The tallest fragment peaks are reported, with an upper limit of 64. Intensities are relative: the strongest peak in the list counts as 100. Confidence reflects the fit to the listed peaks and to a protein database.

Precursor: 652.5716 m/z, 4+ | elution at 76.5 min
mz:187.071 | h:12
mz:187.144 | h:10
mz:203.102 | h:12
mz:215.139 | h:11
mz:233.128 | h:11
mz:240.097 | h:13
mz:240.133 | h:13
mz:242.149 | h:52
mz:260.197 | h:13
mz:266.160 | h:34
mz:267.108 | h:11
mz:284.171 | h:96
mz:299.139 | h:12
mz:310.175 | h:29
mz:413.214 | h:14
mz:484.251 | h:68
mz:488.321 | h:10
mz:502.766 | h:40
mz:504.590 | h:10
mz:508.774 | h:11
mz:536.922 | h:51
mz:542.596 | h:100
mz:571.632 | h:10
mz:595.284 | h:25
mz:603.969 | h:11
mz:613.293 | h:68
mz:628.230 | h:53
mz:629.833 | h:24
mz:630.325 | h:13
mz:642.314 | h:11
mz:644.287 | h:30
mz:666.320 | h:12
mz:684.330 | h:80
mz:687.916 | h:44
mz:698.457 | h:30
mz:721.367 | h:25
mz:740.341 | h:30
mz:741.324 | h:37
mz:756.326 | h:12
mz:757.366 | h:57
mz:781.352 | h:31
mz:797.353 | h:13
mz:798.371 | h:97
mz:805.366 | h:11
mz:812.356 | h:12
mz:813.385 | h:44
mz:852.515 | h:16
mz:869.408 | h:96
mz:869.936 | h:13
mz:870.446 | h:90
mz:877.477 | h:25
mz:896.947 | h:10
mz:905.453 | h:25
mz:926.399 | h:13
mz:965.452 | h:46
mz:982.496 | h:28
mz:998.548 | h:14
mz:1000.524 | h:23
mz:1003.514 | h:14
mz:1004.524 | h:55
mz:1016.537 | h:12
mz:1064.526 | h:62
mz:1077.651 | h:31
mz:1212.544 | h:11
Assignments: y2+ +HK 284.171 | y3+ +E 413.214 | y4+ +A 484.251 | y5+ +E 613.293 | y6+ +A 684.330 | y7+ +N 798.371 | y8+ +A 869.408 | y9+ +L 982.496 | y11+ +DD 1212.544 | y14++ +PYH 805.366 | b5+ 644.287 | b6+ +L 757.366 | b7+ +L 870.446 | b8+ +K 998.548 | b10++ +PY 629.833 | b13++ +HDD 813.385 | b13+++ 542.596 | b14++ +L 869.936 | b15++ +A 905.453 | b15+++ 603.969 | y2-H2O+ 266.160 | y5-H2O+ 595.284 | y6-H2O+ 666.320 | y7-NH3+ 781.352 | b2-H2O+ 240.133 | b6-NH3+ 740.341 | b15-NH3++ 896.947 | internal EH 267.108 | internal PYHDD 628.230
Suggested sequence: KEQEELLKPYHDDLANAEAEHK, probability 99%
Mods: none | Chemical formula: C113H175N31O40 | Calculated monoisotopic mass: 2606.2613 Da | Cleavages seen: 14 of 21 | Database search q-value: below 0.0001 | Species: Saccharomyces cerevisiae | Neutral mass: 2606.257 Da

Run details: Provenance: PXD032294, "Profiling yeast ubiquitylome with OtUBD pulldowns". Taxon: Saccharomyces cerevisiae. Sample conditions: material: whole cell lysate, affinity pulldown eluate; medium: YPD; time: mid-exponential phase. Digested with trypsin. MS/MS acquired on Q Exactive.